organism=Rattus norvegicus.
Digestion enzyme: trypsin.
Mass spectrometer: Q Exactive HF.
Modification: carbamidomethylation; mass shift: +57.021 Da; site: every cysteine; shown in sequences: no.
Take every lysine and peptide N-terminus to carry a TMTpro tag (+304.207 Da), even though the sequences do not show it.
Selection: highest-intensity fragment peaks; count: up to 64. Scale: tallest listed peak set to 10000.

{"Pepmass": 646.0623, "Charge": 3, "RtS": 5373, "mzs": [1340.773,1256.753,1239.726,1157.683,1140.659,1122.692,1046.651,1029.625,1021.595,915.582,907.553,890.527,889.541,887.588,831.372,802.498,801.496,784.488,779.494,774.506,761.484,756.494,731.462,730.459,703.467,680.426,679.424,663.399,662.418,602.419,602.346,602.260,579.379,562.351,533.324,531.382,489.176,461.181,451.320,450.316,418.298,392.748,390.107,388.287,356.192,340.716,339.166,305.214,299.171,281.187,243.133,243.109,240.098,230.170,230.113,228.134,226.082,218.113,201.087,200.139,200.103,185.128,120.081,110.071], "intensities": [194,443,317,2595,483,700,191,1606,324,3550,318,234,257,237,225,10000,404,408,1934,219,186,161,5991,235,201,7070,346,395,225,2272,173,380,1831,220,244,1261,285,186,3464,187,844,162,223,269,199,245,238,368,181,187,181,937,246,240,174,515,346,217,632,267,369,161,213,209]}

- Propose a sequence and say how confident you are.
  LLAEALNQVTQK - 99%

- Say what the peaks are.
  802.498 is b5, 680.426 is y3, 731.462 is b4, 915.582 is b6, 451.320 is y1, 1157.683 is b8, 602.419 is b3, 779.494 is y4, 579.379 is y2, 1029.625 is b7, 531.382 is b2, 243.109 is int. NQ, 418.298 is b1, 201.087 is int. AE, 228.134 is int. LN, 1140.659 is b8-NH3, 1256.753 is b9, 784.488 is b5-H2O, 663.399 is y3-NH3, 305.214 is intact tag, 1021.595 is y6, 907.553 is y5, 1239.726 is b9-NH3, 200.139 is int. LN-CO, 889.541 is y5-H2O, 340.716 is y3²⁺, 887.588 is a6, 890.527 is y5-NH3, 662.418 is y3-H2O, 562.351 is y2-NH3, 774.506 is a5, 703.467 is a4, 356.192 is int. LNQ, 1340.773 is b10-NH3, 761.484 is y4-H2O, 299.171 is int. ALN, 230.113 is int. TQ, 185.128 is int. LA